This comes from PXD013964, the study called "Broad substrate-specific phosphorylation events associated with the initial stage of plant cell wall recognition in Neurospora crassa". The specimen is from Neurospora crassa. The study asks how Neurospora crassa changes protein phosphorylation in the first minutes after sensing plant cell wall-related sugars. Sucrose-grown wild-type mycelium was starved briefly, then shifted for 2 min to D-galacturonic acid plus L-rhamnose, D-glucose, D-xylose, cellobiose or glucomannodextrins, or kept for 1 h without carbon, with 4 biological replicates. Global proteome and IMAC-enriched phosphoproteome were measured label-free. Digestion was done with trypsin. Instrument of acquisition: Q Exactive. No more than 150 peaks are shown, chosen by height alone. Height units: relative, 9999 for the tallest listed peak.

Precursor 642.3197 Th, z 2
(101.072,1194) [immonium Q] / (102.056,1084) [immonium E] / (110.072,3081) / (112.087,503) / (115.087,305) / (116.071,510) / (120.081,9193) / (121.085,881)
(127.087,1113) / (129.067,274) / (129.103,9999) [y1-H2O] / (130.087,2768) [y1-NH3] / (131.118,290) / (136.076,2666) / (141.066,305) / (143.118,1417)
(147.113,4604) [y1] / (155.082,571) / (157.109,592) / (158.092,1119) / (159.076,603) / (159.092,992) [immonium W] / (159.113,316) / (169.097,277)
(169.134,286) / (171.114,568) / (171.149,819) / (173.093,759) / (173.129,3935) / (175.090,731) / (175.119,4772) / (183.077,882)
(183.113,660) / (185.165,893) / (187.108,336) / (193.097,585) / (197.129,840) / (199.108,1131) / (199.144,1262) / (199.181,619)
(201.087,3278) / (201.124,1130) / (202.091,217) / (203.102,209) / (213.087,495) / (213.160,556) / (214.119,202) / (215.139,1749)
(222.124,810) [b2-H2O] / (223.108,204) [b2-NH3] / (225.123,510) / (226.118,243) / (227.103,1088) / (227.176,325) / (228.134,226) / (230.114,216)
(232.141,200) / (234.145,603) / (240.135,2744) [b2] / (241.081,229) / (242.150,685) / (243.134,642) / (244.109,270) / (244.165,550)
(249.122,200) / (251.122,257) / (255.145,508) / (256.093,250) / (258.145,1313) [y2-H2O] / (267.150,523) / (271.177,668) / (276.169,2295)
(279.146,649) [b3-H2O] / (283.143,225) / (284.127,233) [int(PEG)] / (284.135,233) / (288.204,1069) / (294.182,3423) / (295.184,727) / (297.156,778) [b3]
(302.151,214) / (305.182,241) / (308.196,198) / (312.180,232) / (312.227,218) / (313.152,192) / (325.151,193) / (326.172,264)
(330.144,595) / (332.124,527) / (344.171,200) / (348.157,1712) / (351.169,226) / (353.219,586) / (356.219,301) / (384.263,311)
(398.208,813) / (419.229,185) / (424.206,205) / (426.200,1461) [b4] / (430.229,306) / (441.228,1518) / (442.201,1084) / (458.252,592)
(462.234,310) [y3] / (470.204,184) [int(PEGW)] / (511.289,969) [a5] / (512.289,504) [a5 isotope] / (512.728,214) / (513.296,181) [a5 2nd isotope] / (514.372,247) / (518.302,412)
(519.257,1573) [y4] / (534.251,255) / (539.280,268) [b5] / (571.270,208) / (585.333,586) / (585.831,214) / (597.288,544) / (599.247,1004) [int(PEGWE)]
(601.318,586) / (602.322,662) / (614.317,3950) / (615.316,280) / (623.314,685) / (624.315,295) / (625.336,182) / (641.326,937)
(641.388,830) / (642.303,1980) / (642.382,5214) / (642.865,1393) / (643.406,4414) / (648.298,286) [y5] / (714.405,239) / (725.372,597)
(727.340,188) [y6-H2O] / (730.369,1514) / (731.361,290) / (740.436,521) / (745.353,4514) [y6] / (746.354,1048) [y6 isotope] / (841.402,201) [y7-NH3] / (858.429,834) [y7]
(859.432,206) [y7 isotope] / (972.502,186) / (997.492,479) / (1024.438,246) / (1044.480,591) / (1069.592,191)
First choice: (pyro)-QKGELPEGWEK (firm)
PTMs: cyclisation to pyroglutamate on the N-terminus | Theoretical neutral mass: 1282.6194 Da | Error: +4.3 ppm | Share of listed intensity explained: 28% | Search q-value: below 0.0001 | Source protein: Transketolase (NCU01328, F5HDV2) | Residues: 335-345 | Observed mass: 1282.625 Da